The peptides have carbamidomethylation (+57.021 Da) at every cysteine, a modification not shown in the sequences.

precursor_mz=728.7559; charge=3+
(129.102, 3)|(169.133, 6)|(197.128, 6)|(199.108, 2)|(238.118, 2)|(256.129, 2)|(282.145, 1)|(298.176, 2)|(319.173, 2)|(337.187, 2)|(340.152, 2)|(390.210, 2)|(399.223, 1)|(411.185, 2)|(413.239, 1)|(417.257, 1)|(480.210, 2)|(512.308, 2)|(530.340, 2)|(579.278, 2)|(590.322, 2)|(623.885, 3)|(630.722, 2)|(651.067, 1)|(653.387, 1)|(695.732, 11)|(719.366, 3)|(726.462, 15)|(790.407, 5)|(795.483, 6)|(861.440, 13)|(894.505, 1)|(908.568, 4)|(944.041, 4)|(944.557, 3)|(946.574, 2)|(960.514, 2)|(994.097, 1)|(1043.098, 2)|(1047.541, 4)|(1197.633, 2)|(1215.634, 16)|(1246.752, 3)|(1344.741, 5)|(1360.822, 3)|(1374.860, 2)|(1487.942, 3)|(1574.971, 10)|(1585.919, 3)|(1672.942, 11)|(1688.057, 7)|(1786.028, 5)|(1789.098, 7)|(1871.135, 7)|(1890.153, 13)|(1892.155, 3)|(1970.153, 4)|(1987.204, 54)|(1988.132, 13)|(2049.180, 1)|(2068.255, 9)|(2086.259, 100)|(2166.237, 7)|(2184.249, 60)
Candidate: VPTTLSIKPLGAIS(+79.97)PVLNRK
Confidence: confident, 99%
Formula: C96H171N26O29P | Bond coverage: 10 of 19 | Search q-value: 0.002 | Protein: PDZ domain-containing protein 8 (PDZD8, Q8NEN9) | Precursor neutral mass: 2183.246 Da | Residues whose order the peaks leave open: I7-K8, P9-S14, P15-V16, N18-K20
Fragment matches: 417.257 is y3 | 530.340 is y4 | 726.462 is y6 | 1344.741 is y12 | 1585.919 is y14 | 1672.942 is y15 | 1786.028 is y16 | 944.041 is y17++ | 1988.132 is y18 | 1043.098 is y19++ | 695.732 is y19+++ | 197.128 is b2 | 298.176 is b3 | 399.223 is b4 | 512.308 is b5 | 129.102 is y1-H2O | 795.483 is y7-H3PO4 | 908.568 is y8-H3PO4 | 1246.752 is y12-H3PO4 | 623.885 is y12-H3PO4++ | 1374.860 is y13-H3PO4 | 1487.942 is y14-H3PO4 | 1574.971 is y15-H3PO4 | 1688.057 is y16-H3PO4 | 1789.098 is y17-H3PO4 | 1890.153 is y18-H3PO4 | 1987.204 is y19-H3PO4 | 1360.822 is b14-H3PO4 | 169.133 is a2 | 2184.249 is precursor | 199.108 is int PT | 413.239 is int PTTL

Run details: Organism(s): Homo sapiens. The study identifies interaction partners of the ER protein PDZD8 and of Protrudin (ZFYVE27) to characterise an ER–late endosome membrane contact site. Endogenous proteins were immunoprecipitated from crosslinked HCT116 cells with anti-PDZD8 or anti-Protrudin antibodies, or without antibody as control, in three biological replicates each, and analysed by label-free mass spectrometry. The sample: strain: HCT116; material: cells; treatment: DSP crosslinking; extract: immunoprecipitation, on-bead tryptic digest. The digestion used trypsin. These spectra were measured on Q Exactive Plus. Fragments with a clear isotope pattern were recalculated as singly charged ions.